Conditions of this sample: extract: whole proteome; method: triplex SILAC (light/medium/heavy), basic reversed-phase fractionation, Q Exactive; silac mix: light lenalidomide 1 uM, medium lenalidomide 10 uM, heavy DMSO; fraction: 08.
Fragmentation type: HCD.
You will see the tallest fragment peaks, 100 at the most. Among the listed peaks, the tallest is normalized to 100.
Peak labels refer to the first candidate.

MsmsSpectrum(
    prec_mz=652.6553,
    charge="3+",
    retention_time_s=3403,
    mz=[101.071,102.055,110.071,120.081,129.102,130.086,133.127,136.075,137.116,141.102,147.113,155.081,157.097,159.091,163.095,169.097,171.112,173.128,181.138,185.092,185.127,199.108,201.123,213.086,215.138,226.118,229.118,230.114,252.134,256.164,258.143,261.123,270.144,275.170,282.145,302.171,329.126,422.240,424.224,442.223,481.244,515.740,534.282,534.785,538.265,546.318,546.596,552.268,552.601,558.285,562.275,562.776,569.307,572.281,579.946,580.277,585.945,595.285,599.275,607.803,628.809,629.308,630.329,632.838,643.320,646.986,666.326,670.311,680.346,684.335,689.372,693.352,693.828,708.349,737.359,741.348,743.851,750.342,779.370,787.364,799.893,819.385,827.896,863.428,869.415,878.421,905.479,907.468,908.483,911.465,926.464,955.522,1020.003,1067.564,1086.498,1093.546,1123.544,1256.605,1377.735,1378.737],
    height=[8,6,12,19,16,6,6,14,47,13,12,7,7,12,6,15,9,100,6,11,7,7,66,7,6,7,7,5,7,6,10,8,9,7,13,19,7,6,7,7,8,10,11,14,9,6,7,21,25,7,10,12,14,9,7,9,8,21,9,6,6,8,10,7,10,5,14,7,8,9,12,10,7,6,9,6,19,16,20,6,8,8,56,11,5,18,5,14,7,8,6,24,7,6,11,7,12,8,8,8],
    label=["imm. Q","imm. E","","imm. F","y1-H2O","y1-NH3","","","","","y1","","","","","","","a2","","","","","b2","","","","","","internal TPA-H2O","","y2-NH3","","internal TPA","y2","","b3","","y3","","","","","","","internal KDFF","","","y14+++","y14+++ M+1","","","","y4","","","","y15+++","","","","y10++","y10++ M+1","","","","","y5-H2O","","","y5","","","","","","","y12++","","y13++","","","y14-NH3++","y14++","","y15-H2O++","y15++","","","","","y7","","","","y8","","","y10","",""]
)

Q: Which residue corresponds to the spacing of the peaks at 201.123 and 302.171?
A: A difference of 101.048 is observed; it matches threonine (T), residue mass 101.048.

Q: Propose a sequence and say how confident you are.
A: SLTPATEGLC[Carbamidomethyl]NKDFFQK [99%]